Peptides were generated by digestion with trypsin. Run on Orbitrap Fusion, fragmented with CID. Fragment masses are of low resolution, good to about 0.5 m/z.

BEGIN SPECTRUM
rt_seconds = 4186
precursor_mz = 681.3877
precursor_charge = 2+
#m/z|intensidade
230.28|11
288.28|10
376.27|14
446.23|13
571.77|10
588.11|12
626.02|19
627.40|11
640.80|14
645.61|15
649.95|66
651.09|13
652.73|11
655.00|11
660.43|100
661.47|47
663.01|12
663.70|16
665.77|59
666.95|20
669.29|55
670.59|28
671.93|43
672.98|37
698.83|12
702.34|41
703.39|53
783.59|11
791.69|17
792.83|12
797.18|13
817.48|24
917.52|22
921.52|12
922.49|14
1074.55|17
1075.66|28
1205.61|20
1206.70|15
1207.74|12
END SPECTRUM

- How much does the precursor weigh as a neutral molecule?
  By the relation M = (m/z − 1.00728) × 2, M is 1360.761 Da.

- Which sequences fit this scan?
  (tmt)-SEVDMLK(ac)IR
Match confidence: 0.99

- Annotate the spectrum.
  288.28 y2, 446.23 b2, 660.43 b4, 661.47 b4 13C, 671.93 p-H2O++, 702.34 y5, 817.48 y6, 1074.55 b7